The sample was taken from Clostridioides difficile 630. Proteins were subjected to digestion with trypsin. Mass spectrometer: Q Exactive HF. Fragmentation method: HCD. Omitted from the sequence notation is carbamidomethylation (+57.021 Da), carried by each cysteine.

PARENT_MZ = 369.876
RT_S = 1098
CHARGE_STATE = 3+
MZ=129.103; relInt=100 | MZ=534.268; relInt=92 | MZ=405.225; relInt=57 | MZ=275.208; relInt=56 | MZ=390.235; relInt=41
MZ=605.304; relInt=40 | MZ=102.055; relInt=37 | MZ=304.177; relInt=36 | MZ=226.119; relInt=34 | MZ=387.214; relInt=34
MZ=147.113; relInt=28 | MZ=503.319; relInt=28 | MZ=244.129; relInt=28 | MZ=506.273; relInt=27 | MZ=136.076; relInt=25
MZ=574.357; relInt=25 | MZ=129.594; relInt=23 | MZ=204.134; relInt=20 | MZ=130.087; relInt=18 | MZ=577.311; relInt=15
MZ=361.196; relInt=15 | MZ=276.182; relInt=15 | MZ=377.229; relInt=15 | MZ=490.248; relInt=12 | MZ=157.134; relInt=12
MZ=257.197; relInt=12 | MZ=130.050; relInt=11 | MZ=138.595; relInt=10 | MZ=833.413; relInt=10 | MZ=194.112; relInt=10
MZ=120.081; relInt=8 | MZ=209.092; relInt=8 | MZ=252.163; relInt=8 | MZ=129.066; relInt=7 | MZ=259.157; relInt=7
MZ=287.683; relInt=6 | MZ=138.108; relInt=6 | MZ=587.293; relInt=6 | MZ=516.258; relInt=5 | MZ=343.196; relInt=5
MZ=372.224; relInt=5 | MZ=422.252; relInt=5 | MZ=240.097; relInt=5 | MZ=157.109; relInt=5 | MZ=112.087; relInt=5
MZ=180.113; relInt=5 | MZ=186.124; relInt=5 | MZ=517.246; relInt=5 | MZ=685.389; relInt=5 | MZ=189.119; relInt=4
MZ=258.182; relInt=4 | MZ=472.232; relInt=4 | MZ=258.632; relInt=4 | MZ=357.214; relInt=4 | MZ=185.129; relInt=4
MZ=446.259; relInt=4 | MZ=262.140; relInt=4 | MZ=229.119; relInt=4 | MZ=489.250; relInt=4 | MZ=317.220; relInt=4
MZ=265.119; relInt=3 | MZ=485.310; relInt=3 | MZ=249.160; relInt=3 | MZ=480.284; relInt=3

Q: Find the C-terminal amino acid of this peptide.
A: Lysine, written K.

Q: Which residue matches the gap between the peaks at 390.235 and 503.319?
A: Between the peaks lies a gap of 113.084, matching leucine or isoleucine (L/I), for which the residue mass is 113.084.

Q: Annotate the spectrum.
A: y1 +K at 147.11, y2 +K at 275.21, y2^2+ at 138.11, y3 +D at 390.24, y4 +L at 503.32, y4^2+ at 252.16, y5 +A at 574.36, y5^2+ at 287.68, b2 +RF at 304.18, b3 +T at 405.23, b4 +E at 534.27, b5 +A at 605.30, b7 +LD at 833.41, y1-H2O at 129.10, y1-NH3 at 130.09, y2-H2O at 257.20, y2-NH3 at 258.18, y2-NH3^2+ at 129.59, y3-H2O at 372.22, y4-H2O at 485.31, y6-H2O at 685.39, y6-H2O^2+ at 343.20, b3-H2O at 387.21, b3-H2O^2+ at 194.11, b4-H2O at 516.26, b4-NH3 at 517.25, b4-H2O^2+ at 258.63, b5-H2O at 587.29, a2 at 276.18, a3 at 377.23, a4 at 506.27, a5 at 577.31, int AL-CO at 157.13, int AL at 185.13, int LD at 229.12, int DK at 244.13, int LDK at 357.21, imm E at 102.06, imm R-NH3 at 112.09, imm F at 120.08

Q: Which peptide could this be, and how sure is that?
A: RFTEALDKK
Posterior probability: 99%

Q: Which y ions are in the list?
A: y1, y2, y3, y4 and y5.